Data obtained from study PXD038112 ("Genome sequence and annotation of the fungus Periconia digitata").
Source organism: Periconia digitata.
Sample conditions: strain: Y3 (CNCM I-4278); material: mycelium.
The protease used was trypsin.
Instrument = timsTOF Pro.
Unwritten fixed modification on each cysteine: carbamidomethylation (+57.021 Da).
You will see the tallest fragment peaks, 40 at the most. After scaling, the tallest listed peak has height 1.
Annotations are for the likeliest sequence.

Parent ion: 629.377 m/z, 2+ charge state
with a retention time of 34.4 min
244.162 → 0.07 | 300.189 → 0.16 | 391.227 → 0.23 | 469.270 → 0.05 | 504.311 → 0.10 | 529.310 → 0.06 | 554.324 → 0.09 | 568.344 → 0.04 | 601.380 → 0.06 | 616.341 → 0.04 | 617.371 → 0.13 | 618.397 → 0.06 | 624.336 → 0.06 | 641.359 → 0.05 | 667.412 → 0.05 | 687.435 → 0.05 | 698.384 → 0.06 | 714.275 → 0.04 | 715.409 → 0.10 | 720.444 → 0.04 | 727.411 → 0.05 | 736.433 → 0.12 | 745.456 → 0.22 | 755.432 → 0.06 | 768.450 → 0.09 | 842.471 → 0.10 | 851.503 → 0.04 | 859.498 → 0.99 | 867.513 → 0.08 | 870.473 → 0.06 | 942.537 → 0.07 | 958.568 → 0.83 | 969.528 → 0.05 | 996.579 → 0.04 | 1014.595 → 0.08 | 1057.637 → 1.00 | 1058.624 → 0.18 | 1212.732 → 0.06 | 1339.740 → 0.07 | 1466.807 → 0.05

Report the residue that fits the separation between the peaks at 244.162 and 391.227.
Gap: 147.065 | Match: phenylalanine (F) | Residue mass: 147.068

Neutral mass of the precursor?
From (m/z − 1.00728) × 2 we get 1256.739 Da.

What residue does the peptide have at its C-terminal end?
Lysine, K.

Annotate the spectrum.
| m/z | ion |
|---|---|
| 244.162 | y2 |
| 300.189 | b3 |
| 391.227 | y3 |
| 504.311 | y4 |
| 529.310 | y9++ |
| 624.336 | b6-NH3 |
| 641.359 | b6 |
| 736.433 | b7-H2O |
| 745.456 | y6 |
| 842.471 | y7-NH3 |
| 859.498 | y7 |
| 867.513 | b8 |
| 958.568 | y8 |
| 996.579 | b9-H2O |
| 1014.595 | b9 |
| 1057.637 | y9 |

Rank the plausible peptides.
SIVVNQLLFPK [firm]